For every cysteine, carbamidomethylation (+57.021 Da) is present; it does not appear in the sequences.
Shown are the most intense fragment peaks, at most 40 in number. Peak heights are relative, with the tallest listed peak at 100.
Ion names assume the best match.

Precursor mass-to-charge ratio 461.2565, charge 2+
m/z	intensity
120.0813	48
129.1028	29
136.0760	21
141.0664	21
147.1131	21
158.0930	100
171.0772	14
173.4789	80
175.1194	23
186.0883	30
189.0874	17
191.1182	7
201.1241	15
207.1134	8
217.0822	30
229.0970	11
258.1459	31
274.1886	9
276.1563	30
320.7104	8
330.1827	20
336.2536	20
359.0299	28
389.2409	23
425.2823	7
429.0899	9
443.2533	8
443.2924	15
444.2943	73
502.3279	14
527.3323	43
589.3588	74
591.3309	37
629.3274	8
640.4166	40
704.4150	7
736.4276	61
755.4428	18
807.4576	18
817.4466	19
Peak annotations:
- F immonium, 120.0813
- y1-H2O, 129.1028
- y1, 147.1131
- a2, 158.0930
- b2, 186.0883
- SL internal, 201.1241
- y2-H2O, 258.1459
- y2, 276.1563
- y3, 389.2409
- SLIE internal, 443.2533
- y4, 502.3279
- y5, 589.3588
- b6-NH3, 629.3274
- y6, 736.4276
- y7, 807.4576
Likeliest peptide: NAFSLIEK
Estimated confidence: 99%
Monoisotopic mass: 920.4967 Da
Intensity explained: 47%
Bond coverage: 7 of 7
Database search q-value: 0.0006
From protein: Ribosome-recycling factor (frr, Q72DQ9)
Residues: 74-81
Precursor neutral mass: 920.498 Da

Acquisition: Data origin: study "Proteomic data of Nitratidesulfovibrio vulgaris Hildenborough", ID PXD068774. Material from Nitratidesulfovibrio vulgaris str. Hildenborough was analysed. The sample: strain: Hildenborough DSM 644; material: whole cell pellet; treatment: no sulfamethoxazole; dose: 0 µM; medium: hydrogen, acetate, sulfate; time: day 31, late stationary phase; extract: tryptic digest of crude extract. Protein digestion was performed with trypsin. Fragmentation by HCD; spectra measured on Orbitrap Fusion.